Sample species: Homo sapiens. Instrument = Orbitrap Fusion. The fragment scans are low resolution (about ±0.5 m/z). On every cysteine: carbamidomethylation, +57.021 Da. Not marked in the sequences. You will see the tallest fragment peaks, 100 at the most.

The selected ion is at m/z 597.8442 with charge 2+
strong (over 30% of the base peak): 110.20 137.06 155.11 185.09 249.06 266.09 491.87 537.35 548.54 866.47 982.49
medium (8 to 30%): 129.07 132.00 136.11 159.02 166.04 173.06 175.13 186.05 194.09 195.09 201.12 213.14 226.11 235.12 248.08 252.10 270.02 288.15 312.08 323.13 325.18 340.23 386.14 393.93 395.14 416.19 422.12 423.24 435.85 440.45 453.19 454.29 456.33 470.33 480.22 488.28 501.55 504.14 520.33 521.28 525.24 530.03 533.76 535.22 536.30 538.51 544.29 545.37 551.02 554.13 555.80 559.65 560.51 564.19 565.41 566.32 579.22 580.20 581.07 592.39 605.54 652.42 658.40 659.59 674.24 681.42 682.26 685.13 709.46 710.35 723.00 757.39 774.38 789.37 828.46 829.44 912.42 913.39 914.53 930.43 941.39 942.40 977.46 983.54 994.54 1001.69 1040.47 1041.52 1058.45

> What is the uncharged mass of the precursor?
1193.674 Da, i.e. (m/z − 1.00728) × 2.

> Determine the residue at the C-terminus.
Lysine, symbol K.

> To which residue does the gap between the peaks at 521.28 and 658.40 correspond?
They sit 137.12 apart, and that matches histidine (H) (residue mass 137.06).

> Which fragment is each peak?
155.11,y1 +K[Label:13C(6)15N(2)]
226.11,y2 +A
325.18,y3 +V
537.35,y5 +PD
789.37,y7 +DH
982.49,y9 +GK[Label:13C(6)15N(2)]
491.87,y9++
548.54,y10++ +L
213.14,b2 +VL
521.28,b5 +GK[Label:13C(6)15N(2)]D
658.40,b6 +H
1040.47,b10
137.06,y1-H2O
185.09,a2
110.20,imm. H
538.51,y5 isotope
659.59,b6 isotope
983.54,y9 isotope
1041.52,b10 isotope

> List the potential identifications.
VLGK[Label:13C(6)15N(2)]DHPDVAK[Label:13C(6)15N(2)]
Posterior probability: 0.99

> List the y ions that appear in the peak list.
y1, y2, y3, y5, y7, y9 and y10.

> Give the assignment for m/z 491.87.
Ion: y9++. m/z: 491.87. Corresponds to the last 9 residues (GKDHPDVAK), charge 2+.